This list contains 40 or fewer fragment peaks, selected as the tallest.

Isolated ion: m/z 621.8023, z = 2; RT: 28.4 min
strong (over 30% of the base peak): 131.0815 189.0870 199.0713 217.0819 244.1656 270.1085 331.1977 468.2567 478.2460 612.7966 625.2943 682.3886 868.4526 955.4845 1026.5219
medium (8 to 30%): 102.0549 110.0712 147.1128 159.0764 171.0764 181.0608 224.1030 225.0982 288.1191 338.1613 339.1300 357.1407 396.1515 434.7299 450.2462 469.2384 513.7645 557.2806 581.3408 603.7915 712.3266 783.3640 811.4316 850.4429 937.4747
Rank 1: ESASGETLHSPK, probability 0.99
Mods: none
Share of listed intensity explained: 83%
Backbone bonds with an ion: 11 of 11
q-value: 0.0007
Neutral mass: 1241.590 Da
Peptide ends: one end was not made by the enzyme
Stretches of unproven order: none
Identified fragments: 102.0549 a_1 | 110.0712 immonium H | 131.0815 internal-SA-CO | 147.1128 y_1 | 159.0764 internal-SA | 189.0870 a_2 | 199.0713 b_2-H2O | 217.0819 b_2 | 225.0982 internal-HS | 244.1656 y_2 | 270.1085 b_3-H2O | 288.1191 b_3 | 331.1977 y_3 | 357.1407 b_4-H2O | 434.7299 y_8(2+) | 450.2462 y_4-H2O | 468.2567 y_4 | 469.2384 y_9-H2O(2+) | 478.2460 y_9(2+) | 513.7645 y_10(2+) | 557.2806 y_11(2+) | 581.3408 y_5 | 612.7966 precursor-H2O(2+) | 682.3886 y_6 | 811.4316 y_7 | 850.4429 y_8-H2O | 868.4526 y_8 | 937.4747 y_9-H2O | 955.4845 y_9 | 1026.5219 y_10

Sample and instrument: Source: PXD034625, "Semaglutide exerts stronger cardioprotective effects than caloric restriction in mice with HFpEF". The biological source of the sample is Mus musculus. Proteins from plasma digested with trypsin, peptides fractionated offline (Dionex Ultimate 3000), separated by Easy-nLC 1200 and measured on Orbitrap Exploris 480 or Q Exactive HF; DDA library runs, DIA for samples. Conditions of this sample: material: blood plasma. Enzyme: trypsin. Precursor fragmentation: HCD.